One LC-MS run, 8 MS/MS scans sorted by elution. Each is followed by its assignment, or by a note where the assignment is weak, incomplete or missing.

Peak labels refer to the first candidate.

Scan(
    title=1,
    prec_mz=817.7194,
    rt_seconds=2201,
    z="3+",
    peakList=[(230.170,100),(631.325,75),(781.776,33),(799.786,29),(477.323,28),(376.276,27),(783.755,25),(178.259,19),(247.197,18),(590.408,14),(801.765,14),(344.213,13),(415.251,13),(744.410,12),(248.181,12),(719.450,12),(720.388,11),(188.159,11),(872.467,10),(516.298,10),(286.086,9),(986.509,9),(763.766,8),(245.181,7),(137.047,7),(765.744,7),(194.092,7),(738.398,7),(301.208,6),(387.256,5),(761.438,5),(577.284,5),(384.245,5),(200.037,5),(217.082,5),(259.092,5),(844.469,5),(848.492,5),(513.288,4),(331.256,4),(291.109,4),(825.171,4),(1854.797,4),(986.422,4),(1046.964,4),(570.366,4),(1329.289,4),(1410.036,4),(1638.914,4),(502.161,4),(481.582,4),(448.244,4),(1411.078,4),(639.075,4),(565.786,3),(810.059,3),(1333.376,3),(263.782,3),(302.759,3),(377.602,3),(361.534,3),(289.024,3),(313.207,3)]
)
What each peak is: 376.276 -> y1 +K[TMT6plex]; 477.323 -> y2 +T; 590.408 -> y3 +L; 719.450 -> y4 +E; 848.492 -> y5 +E; 344.213 -> b1 +[TMT6plex]-N; 415.251 -> b2 +A; 516.298 -> b3 +T; 631.325 -> b4 +D; 744.410 -> b5 +L; 872.467 -> b6 +Q; 986.509 -> b7 +N; 387.256 -> a2; 844.469 -> a6; 230.170 -> tag ion
Plausible peptides:
* [TMT6plex]-NATDLQNSS[Phospho]M[Oxidation]SEEELTK[TMT6plex] (tentative, 40%)
* [TMT6plex]-NATDLQNSSM[Oxidation]S[Phospho]EEELTK[TMT6plex] (doubtful, 30%)
* [TMT6plex]-NATDLQNS[Phospho]SM[Oxidation]SEEELTK[TMT6plex] (doubtful, 30%)
The fragments leave the site open.
Protein's organism: Homo sapiens

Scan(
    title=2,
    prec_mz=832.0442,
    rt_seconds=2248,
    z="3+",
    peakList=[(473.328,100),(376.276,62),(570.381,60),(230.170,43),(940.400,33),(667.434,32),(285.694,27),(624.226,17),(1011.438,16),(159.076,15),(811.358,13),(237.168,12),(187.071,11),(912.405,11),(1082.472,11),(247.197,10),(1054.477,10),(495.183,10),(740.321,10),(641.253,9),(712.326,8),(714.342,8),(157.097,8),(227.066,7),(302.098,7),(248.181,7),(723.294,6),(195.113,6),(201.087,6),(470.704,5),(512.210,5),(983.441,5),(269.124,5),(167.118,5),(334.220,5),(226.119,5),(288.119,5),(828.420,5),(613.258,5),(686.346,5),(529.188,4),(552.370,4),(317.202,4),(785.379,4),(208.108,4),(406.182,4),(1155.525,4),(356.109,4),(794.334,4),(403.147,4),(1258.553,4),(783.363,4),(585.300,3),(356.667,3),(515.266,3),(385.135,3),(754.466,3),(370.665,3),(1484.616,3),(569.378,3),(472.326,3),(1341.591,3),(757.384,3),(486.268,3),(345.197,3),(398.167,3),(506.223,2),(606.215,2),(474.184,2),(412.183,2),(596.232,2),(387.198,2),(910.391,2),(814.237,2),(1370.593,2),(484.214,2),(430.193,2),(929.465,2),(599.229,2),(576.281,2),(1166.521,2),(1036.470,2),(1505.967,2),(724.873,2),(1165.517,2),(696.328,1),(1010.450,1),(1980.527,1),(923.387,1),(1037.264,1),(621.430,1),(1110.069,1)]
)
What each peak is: 376.276 -> y1 +K[TMT6plex]; 473.328 -> y2 +P; 237.168 -> y2++; 570.381 -> y3 +P; 285.694 -> y3++; 667.434 -> y4 +P; 334.220 -> y4++; 754.466 -> y5 +S; 641.253 -> b11++; 552.370 -> y3-H2O; 227.066 -> b2-H3PO4; 356.109 -> b3-H3PO4; 512.210 -> b4-H3PO4; 740.321 -> b6-H3PO4; 370.665 -> b6-H3PO4++; 811.358 -> b7-H3PO4; 406.182 -> b7-H3PO4++; 940.400 -> b8-H3PO4; 470.704 -> b8-H3PO4++; 1011.438 -> b9-H3PO4; 506.223 -> b9-H3PO4++; 1082.472 -> b10-H3PO4; 1484.616 -> b14-H3PO4; 159.076 -> int(TG); 167.118 -> int(PP-CO); 187.071 -> int(GE); 195.113 -> int(PP); 201.087 -> int(AE); 288.119 -> int(TGE); 302.098 -> int(GED); 403.147 -> int(TGED); 230.170 -> tag ion
Plausible peptides:
* [Acetyl]-S[Phospho]DEREVAEAATGEDASSPPPK[TMT6plex] (confident, 99%)
Protein's organism: Homo sapiens

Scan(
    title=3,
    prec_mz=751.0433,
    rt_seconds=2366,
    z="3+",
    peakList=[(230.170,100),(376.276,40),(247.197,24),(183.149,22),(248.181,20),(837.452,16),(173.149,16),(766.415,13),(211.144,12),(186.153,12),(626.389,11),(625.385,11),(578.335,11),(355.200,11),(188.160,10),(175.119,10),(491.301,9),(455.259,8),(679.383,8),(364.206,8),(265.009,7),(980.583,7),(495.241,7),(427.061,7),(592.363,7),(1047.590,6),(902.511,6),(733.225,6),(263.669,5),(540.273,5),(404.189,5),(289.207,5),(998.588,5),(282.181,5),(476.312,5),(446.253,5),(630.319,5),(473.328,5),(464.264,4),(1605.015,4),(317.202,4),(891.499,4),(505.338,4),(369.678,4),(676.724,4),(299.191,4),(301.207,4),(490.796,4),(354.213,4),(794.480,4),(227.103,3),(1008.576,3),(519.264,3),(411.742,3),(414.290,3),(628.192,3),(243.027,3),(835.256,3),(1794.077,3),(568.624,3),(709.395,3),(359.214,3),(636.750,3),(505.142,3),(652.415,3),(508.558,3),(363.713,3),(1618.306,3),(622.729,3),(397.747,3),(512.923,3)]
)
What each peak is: 376.276 -> y1 +K[TMT6plex]; 491.301 -> y2 +D; 578.335 -> y3 +S; 679.383 -> y4 +T; 766.415 -> y5 +S; 837.452 -> y6 +A; 1047.590 -> y8 +PI; 369.678 -> b4++; 263.669 -> b3-H3PO4++; 364.206 -> b5-H3PO4++; 404.189 -> b5-H2O++; 282.181 -> int(PIA); 230.170 -> tag ion
Plausible peptides:
* [TMT6plex]-S[Phospho]ARNSIS[Phospho]VPIASTSDK[TMT6plex] (tentative, 60%)
* [TMT6plex]-S[Phospho]ARNS[Phospho]ISVPIASTSDK[TMT6plex] (doubtful, 30%)
* [TMT6plex]-SARNS[Phospho]IS[Phospho]VPIASTSDK[TMT6plex] (doubtful, 5%)
The fragments leave the site open.
Protein's organism: Homo sapiens

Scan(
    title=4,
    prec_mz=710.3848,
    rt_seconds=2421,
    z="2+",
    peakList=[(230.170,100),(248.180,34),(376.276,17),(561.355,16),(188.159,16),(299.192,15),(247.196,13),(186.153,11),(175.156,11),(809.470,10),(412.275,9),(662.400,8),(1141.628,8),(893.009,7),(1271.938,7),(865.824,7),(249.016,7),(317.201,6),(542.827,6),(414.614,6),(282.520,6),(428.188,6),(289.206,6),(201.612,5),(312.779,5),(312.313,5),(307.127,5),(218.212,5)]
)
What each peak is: 376.276 -> y1 +K[TMT6plex]; 561.355 -> y4 +GGA; 662.400 -> y5 +T; 809.470 -> y6 +F; 412.275 -> b2-H3PO4; 230.170 -> tag ion
Plausible peptides:
* [TMT6plex]-S[Phospho]LTFTGGAK[TMT6plex] (leaning, 80%)
* [TMT6plex]-SLT[Phospho]FTGGAK[TMT6plex] (doubtful, 20%)
The fragments leave the site open.
Protein's organism: Homo sapiens

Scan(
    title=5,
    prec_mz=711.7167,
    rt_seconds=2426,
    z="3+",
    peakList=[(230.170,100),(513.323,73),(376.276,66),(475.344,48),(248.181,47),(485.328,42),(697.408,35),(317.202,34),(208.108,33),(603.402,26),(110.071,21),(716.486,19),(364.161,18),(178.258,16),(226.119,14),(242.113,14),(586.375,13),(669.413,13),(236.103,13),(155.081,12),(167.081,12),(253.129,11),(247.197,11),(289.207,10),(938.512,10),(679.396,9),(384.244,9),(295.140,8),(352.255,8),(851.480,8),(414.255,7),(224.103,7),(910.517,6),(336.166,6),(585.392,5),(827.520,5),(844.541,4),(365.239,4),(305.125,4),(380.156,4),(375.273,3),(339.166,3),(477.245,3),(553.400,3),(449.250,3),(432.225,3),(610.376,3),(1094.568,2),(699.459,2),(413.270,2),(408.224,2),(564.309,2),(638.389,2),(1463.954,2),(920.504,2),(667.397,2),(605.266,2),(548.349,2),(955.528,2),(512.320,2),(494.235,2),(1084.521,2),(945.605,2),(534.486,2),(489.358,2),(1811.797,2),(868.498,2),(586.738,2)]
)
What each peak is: 376.276 -> y1 +K[TMT6plex]; 475.344 -> y2 +V; 603.402 -> y3 +Q; 716.486 -> y4 +L; 844.541 -> y5 +Q; 317.202 -> b1 +[TMT6plex]-S; 414.255 -> b2 +P; 513.323 -> b3 +V; 610.376 -> b4 +P; 697.408 -> b5 +S; 851.480 -> b7 +PG; 938.512 -> b8 +S; 585.392 -> y3-H2O; 586.375 -> y3-NH3; 699.459 -> y4-NH3; 827.520 -> y5-NH3; 679.396 -> b5-H2O; 920.504 -> b8-H2O; 1094.568 -> b10-H3PO4; 289.207 -> a1; 485.328 -> a3; 669.413 -> a5; 910.517 -> a8; 155.081 -> int(PG); 224.103 -> int(SPG-H2O); 226.119 -> int(PQ); 242.113 -> int(SPG); 339.166 -> int(PSPG); 230.170 -> tag ion
Plausible peptides:
* [TMT6plex]-SPVPSPGSSS[Phospho]PQLQVK[TMT6plex] (leaning, 75%)
* [TMT6plex]-SPVPSPGSS[Phospho]SPQLQVK[TMT6plex] (doubtful, 25%)
The fragments leave the site open.
Protein's organism: Homo sapiens

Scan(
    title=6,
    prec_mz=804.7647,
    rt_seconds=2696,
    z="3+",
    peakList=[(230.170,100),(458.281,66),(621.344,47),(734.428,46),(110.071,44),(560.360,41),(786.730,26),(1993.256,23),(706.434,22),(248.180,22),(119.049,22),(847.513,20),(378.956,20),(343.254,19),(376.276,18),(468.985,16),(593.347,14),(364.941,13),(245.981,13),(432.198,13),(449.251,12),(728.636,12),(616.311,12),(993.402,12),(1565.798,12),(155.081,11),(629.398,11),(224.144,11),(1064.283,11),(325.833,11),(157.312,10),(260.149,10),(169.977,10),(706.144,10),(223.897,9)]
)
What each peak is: 376.276 -> y1 +K[TMT6plex]; 560.360 -> y3 +PS; 343.254 -> b1 +[TMT6plex]-I; 458.281 -> b2 +D; 621.344 -> b3 +Y; 734.428 -> b4 +L; 847.513 -> b5 +L; 593.347 -> a3; 706.434 -> a4; 155.081 -> int(PG); 110.071 -> imm. H; 230.170 -> tag ion
Plausible peptides:
* [TMT6plex]-IDYLLPGPGPAHS[Phospho]PQPSK[TMT6plex] (fairly confident, 90%)
Protein's organism: Homo sapiens

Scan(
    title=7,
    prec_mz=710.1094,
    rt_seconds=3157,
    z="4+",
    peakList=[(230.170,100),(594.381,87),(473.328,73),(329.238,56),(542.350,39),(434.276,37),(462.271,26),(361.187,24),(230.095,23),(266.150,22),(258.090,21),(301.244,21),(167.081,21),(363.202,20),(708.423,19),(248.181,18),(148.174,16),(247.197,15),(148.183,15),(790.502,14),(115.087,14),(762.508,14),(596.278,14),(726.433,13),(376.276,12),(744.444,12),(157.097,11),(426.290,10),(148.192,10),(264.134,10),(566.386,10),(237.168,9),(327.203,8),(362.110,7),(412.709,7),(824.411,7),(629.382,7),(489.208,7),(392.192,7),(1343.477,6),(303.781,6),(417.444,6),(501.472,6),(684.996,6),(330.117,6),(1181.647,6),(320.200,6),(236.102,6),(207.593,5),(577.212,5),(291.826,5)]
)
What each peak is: 376.276 -> y1 +K[TMT6plex]; 473.328 -> y2 +P; 237.168 -> y2++; 824.411 -> y5 +PSS[Phospho]; 412.709 -> y5++; 329.238 -> b1 +[TMT6plex]-V; 426.290 -> b2 +P; 594.381 -> b4 +PA; 790.502 -> b6 +PV; 542.350 -> y3-H3PO4; 629.382 -> y4-H3PO4; 726.433 -> y5-H3PO4; 301.244 -> a1; 566.386 -> a4; 762.508 -> a6; 266.150 -> int(PPA); 362.110 -> int(PPS[Phospho]); 363.202 -> int(PPAP); 462.271 -> int(PPAPV); 230.170 -> tag ion
Plausible peptides:
* [TMT6plex]-VPPAPVPC[Carbamidomethyl]PPPS[Phospho]PGPSAVPSS[Phospho]PK[TMT6plex] (leaning, 65%)
* [TMT6plex]-VPPAPVPC[Carbamidomethyl]PPPSPGPS[Phospho]AVPSS[Phospho]PK[TMT6plex] (doubtful, 20%)
The fragments leave the site open.
Protein's organism: Homo sapiens

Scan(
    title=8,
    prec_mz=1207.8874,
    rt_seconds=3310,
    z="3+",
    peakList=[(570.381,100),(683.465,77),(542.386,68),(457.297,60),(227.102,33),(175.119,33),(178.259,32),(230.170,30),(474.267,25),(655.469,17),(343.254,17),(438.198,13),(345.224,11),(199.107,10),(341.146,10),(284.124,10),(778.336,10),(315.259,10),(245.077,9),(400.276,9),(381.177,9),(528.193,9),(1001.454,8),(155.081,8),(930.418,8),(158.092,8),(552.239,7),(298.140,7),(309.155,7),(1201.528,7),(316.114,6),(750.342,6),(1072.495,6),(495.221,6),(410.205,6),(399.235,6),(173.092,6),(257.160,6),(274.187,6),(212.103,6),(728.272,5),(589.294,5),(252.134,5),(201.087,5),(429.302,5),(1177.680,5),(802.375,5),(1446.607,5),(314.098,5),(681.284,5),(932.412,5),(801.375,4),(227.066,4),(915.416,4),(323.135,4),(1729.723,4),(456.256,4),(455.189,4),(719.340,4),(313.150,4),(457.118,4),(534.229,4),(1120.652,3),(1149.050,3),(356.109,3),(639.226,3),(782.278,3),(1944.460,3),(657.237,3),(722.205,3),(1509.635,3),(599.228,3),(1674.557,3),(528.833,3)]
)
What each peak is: 175.119 -> y1 +R; 274.187 -> y2 +V; 345.224 -> y3 +A; 474.267 -> y4 +E; 589.294 -> y5 +D; 343.254 -> b1 +[TMT6plex]-L; 400.276 -> b2 +G; 457.297 -> b3 +G; 570.381 -> b4 +L; 683.465 -> b5 +L; 1120.652 -> b10; 1177.680 -> b11 +G; 158.092 -> y1-NH3; 257.160 -> y2-NH3; 456.256 -> y4-H2O; 801.375 -> y7-CH4SO; 930.418 -> y8-CH4SO; 1001.454 -> y9-CH4SO; 1072.495 -> y10-CH4SO; 1201.528 -> y11-CH4SO; 315.259 -> a1; 429.302 -> a3; 542.386 -> a4; 655.469 -> a5; 155.081 -> int(PG); 173.092 -> int(AT); 199.107 -> int(PE-CO); 201.087 -> int(EA); 212.103 -> int(PGG); 227.066 -> int(DE-H2O); 227.102 -> int(PE); 245.077 -> int(DE); 252.134 -> int(PPG); 284.124 -> int(GPE); 298.140 -> int(PEA); 309.155 -> int(PPGG); 316.114 -> int(DEA); 341.146 -> int(PGGE); 438.198 -> int(PPGGE); 455.189 -> int(PGGEGG); 495.221 -> int(PPGGEG); 230.170 -> tag ion
Plausible peptides:
* [TMT6plex]-LGGLLPPGGEGGPEATVVS[Phospho]DEDEAAEM[Oxidation]EDEAVR (tentative, 60%)
* [TMT6plex]-LGGLLPPGGEGGPEAT[Phospho]VVSDEDEAAEM[Oxidation]EDEAVR (doubtful, 30%)
The fragments leave the site open.
Protein's organism: Homo sapiens

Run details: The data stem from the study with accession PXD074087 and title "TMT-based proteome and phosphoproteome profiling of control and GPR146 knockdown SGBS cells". Source organism: Homo sapiens. The study asks how the orphan receptor GPR146 shapes protein abundance and phosphorylation signalling in human SGBS preadipocytes. Control and GPR146 knockdown cells (three replicates each) were multiplexed with TMT6plex and analysed as total proteome input and as TiO2-enriched phosphopeptides, each fractionated by high-pH reversed phase. The sample: strain: SGBS; material: preadipocyte cells; extract: TiO2-enriched phosphopeptides; multiplexed conditions: control and GPR146 knockdown, 3 replicates each. Proteolysis: trypsin. The spectra come from Orbitrap Fusion Lumos, and fragmentation was by HCD.